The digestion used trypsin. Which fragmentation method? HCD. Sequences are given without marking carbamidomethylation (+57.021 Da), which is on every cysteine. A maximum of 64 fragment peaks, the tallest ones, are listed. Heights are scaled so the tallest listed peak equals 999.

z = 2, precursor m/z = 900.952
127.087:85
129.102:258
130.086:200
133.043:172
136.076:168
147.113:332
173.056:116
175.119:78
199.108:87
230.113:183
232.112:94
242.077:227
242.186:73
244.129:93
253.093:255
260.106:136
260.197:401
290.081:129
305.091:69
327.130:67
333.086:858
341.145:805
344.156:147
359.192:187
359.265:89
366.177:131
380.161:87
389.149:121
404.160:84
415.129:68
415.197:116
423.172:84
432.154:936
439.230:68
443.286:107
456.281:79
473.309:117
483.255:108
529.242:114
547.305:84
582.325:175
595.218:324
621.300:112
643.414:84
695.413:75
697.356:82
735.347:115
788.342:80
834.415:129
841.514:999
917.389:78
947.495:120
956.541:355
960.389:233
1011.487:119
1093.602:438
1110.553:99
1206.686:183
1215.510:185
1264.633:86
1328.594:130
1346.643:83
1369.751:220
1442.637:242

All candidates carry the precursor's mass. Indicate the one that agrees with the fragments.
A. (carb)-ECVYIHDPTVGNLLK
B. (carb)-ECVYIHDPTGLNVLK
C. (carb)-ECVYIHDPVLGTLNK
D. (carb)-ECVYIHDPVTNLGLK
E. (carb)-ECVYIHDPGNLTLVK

Choice B, (carb)-ECVYIHDPTGLNVLK. A count of matched b and y ions gives 14 for A, 19 for B, 12 for C, 13 for D and 14 for E.

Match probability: 0.99
Peak assignments: {"y1-18": 129.10, "y1-17": 130.09, "imm. C(cam)": 133.04, "imm. Y": 136.08, "y1": 147.11, "b1": 173.06, "int(PT)": 199.11, "int(CV-28)": 232.11, "y2-18": 242.19, "int(HD)": 253.09, "int(CV)": 260.11, "y2": 260.20, "a2": 305.09, "b2": 333.09, "y3": 359.27, "int(IHD)": 366.18, "a3": 404.16, "int(CVY)": 423.17, "b3": 432.15, "y4-17": 456.28, "y4": 473.31, "int(PTGLN)": 483.26, "int(YIHD)": 529.24, "y10^2": 547.31, "int(PTGLNV)": 582.33, "b4": 595.22, "y6": 643.41, "y8": 841.51, "y9": 956.54, "b7": 960.39, "y10": 1093.60, "y11": 1206.69, "b10": 1215.51, "b11": 1328.59, "y12": 1369.75, "b12": 1442.64}